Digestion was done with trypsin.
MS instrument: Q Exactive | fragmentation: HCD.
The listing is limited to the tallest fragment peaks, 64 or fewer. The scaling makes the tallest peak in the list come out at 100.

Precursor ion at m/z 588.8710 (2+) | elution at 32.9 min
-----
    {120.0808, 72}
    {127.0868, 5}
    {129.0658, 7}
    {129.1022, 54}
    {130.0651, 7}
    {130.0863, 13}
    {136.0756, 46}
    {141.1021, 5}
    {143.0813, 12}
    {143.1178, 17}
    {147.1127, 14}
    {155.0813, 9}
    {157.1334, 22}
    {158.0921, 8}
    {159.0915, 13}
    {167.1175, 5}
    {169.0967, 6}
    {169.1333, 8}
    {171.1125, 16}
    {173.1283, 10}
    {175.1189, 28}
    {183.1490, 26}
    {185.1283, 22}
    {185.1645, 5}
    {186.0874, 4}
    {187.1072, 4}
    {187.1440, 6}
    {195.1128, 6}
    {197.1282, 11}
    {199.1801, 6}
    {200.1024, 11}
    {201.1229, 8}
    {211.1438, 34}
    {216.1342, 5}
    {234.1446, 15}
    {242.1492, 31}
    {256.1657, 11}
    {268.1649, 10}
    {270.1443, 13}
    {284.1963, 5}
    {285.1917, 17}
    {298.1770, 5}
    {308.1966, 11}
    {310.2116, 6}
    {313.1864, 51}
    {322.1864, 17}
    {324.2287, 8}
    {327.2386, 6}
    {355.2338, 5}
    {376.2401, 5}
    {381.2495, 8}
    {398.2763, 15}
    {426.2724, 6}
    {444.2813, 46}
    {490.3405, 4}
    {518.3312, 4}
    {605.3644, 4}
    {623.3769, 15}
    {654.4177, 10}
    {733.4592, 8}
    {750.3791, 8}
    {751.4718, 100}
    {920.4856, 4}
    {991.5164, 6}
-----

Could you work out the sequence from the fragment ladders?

Precursor m/z 588.8710, charge 2+, neutral mass 1175.727 Da.

Series: y; read from: C-terminus; start: water plus a proton (19.018):
y1 147.1127: +128.0949 = K
y2 234.1446: +87.0319 = S
y4 444.2813: +210.1367 = a mass that would fit L/I + P
y6 654.4177: +210.1364 = a mass that would fit L/I + P
y7 751.4718: +97.0541 = P
Difference between MH+ and the last y ion: 425.26 = a gap that this step does not resolve

The b series is read from the N-terminus and starts from a proton (1.007):
b2 143.0813: +142.0740 = possibly A + A
b3 256.1657: +113.0844 = L/I
b4 313.1864: +57.0207 = G
b5 426.2724: +113.0860 = L/I
b(n) 733.4592: +307.1868 = a gap that this step does not resolve

Putting the steps together: <142.0740>LGLP<210.1364><210.1367>SK. This is not a full sequence. I and L are not distinguished.

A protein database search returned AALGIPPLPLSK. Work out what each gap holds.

AA weighs 142.074, for the gap of 142.0740.
PL weighs 210.137, for the gap of 210.1364.
PL weighs 210.137, for the gap of 210.1367.
Whole peptide: calculated 1175.728 Da, measured 1175.727.

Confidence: 0.99
Labelled peaks:
m/z 129.1022: y1-H2O
m/z 130.0863: y1-NH3
m/z 143.0813: b2
m/z 147.1127: y1
m/z 216.1342: y2-H2O
m/z 234.1446: y2
m/z 242.1492: int ALG
m/z 256.1657: b3
m/z 268.1649: int GIP
m/z 284.1963: int LGI
m/z 285.1917: a4
m/z 298.1770: int PLS
m/z 308.1966: int IPP
m/z 313.1864: b4
m/z 324.2287: int LPL
m/z 355.2338: int ALGI
m/z 376.2401: y7^2
m/z 381.2495: int LGIP
m/z 398.2763: a5
m/z 426.2724: b5
m/z 444.2813: y4
m/z 518.3312: int PPLPL
m/z 605.3644: int PPLPLS
m/z 654.4177: y6
m/z 733.4592: b8
m/z 751.4718: y7